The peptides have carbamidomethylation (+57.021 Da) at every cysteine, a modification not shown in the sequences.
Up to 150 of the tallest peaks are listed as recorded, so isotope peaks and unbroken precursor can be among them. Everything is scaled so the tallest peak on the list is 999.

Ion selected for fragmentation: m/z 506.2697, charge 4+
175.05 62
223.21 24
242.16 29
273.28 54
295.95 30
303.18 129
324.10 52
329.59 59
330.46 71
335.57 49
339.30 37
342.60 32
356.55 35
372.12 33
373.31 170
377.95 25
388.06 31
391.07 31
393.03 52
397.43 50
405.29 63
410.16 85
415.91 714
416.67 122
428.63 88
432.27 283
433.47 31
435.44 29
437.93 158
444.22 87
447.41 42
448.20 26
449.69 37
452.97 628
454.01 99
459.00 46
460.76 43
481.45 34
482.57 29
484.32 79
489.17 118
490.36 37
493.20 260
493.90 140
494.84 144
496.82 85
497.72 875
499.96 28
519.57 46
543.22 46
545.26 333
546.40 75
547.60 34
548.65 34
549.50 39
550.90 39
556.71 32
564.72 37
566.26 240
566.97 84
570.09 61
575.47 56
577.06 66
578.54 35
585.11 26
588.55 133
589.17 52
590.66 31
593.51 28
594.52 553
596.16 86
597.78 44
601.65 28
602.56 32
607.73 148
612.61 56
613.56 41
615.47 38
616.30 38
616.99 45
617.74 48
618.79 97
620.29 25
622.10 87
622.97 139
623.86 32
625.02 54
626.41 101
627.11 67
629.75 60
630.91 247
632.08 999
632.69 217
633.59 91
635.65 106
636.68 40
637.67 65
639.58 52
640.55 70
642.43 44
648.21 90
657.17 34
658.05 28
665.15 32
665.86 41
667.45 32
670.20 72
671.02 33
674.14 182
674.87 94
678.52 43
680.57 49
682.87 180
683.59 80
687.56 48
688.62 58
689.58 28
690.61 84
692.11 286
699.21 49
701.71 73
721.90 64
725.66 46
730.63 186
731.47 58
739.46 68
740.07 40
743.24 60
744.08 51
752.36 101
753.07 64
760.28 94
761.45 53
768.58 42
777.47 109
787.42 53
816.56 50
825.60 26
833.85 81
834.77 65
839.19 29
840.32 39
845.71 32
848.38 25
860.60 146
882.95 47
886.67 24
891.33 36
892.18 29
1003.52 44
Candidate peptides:
1) KLNYEENKEESLLEKR	99%
Monoisotopic mass: 2021.0429 Da | Mass error: +3.3 ppm | Protein match: Structural maintenance of chromosomes protein 2 (SMC2, O95347) | Protein positions: 467-482
Fragment annotation:
175.05 y1
242.16 b2
303.18 y2
373.31 y6(2+)
415.91 y10(3+)
432.27 y3
433.47 y3 iso1
437.93 y7(2+)
545.26 y4
546.40 y4 iso1
594.52 y14(3+)
632.08 y15(3+)
648.21 b5
682.87 b11(2+)
752.36 y12(2+)
760.28 b6-NH3
761.45 b6-NH3 iso1
777.47 b6
833.85 y13(2+)
860.60 b14(2+)
1003.52 y8

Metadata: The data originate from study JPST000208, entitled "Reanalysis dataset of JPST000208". The sample derives from Homo sapiens. Protein digestion was performed with trypsin. The peptides were measured on LTQ Orbitrap Velos. Fragments were measured at unit resolution, so match them within 0.5 m/z.